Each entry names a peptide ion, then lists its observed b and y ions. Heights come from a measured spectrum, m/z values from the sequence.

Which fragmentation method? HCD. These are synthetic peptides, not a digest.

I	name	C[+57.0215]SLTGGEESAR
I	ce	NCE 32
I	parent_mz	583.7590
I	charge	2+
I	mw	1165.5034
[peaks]
175.119|70 [y1]
246.156|30 [y2]
248.070|470 [b2]
333.188|80 [y3]
361.154|250 [b3]
403.686|30 [y8^2]
462.231|100 [y4]
591.273|50 [y5]
648.295|200 [y6]
705.316|869 [y7]
806.364|999 [y8]
919.448|430 [y9]
1006.480|120 [y10]
//

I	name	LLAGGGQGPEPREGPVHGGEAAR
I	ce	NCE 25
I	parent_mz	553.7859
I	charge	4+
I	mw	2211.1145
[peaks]
227.175|180 [b2]
298.213|20 [b3]
349.172|20 [y7^2]
475.744|20 [y10^2]
539.269|20 [y16^3]
560.279|30 [y6]
581.956|10 [y17^3]
600.963|30 [y18^3]
619.970|70 [y19^3]
638.977|280 [y20^3]
662.656|999 [y21^3]
666.842|30 [y13^2]
700.351|60 [y22^3]
779.890|20 [y15^2]
808.400|40 [y16^2]
//

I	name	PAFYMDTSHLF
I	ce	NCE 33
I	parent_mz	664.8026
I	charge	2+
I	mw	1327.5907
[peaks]
166.086|220 [y1]
169.097|999 [b2]
279.170|100 [y2]
316.166|390 [b3]
416.229|260 [y3]
479.229|110 [b4]
503.261|50 [y4]
525.721|220 [b9^2]
604.309|140 [y5]
719.336|150 [y6]
725.296|60 [b6]
850.376|250 [y7]
1013.440|250 [y8]
1160.508|220 [y9]
1231.545|150 [y10]
//

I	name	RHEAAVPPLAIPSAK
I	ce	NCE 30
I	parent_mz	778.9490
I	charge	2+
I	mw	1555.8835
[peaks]
147.113|60 [y1]
218.150|80 [y2]
294.167|10 [b2]
305.182|50 [y3]
381.206|90 [b7^2]
402.235|999 [y4]
423.210|10 [b3]
429.733|60 [b8^2]
486.275|130 [b9^2]
515.319|100 [y5]
521.793|240 [b10^2]
565.284|40 [b5]
578.335|30 [b11^2]
586.356|30 [y6]
664.353|460 [b6]
893.545|220 [y9]
971.542|70 [b9]
1042.579|270 [b10]
1155.663|749 [b11]
1339.748|10 [b13]
//

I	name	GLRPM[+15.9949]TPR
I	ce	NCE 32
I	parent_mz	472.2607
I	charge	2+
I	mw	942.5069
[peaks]
171.113|452 [b2]
175.119|766 [y1]
272.172|465 [y2]
309.157|192 [y5^2]
327.214|725 [b3]
373.219|137 [y3]
443.750|164 [y7^2]
571.302|110 [b5]
617.308|999 [y5]
672.350|329 [b6]
769.403|82 [b7]
//

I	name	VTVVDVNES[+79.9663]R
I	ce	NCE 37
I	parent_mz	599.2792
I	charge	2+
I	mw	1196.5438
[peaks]
175.119|260 [y1]
201.123|999 [b2]
300.192|110 [b3]
342.117|40 [y2]
514.287|30 [b5]
585.203|80 [y4]
684.271|260 [y5]
799.298|310 [y6]
898.367|300 [y7]
997.435|90 [y8]
1098.483|30 [y9]
//

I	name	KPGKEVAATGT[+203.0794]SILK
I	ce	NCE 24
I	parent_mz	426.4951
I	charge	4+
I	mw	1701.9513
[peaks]
147.113|631 [y1]
226.155|263 [b2]
260.197|193 [y2]
320.195|245 [b6^2]
355.713|877 [b7^2]
391.232|999 [b8^2]
441.756|631 [b9^2]
460.313|421 [y4]
540.314|140 [b5]
639.382|456 [b6]
710.420|666 [b7]
781.457|491 [b8]
//

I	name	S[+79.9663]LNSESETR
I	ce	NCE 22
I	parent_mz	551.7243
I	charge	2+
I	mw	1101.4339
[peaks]
175.119|80 [y1]
276.167|160 [y2]
281.090|220 [b2]
395.133|140 [b3]
405.209|90 [y3]
411.683|310 [y7^2]
482.165|60 [b4]
492.241|619 [y4]
621.284|300 [y5]
708.316|999 [y6]
822.359|859 [y7]
//

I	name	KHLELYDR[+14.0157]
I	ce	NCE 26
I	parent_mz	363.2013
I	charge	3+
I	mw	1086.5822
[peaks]
189.135|310 [y1]
234.116|70 [y3^2]
254.648|70 [b4^2]
266.161|90 [b2]
290.658|30 [y4^2]
304.162|519 [y2]
311.190|30 [b5^2]
379.245|80 [b3]
467.225|999 [y3]
480.251|10 [y7^2]
508.288|150 [b4]
580.309|260 [y4]
621.372|40 [b5]
709.352|40 [y5]
//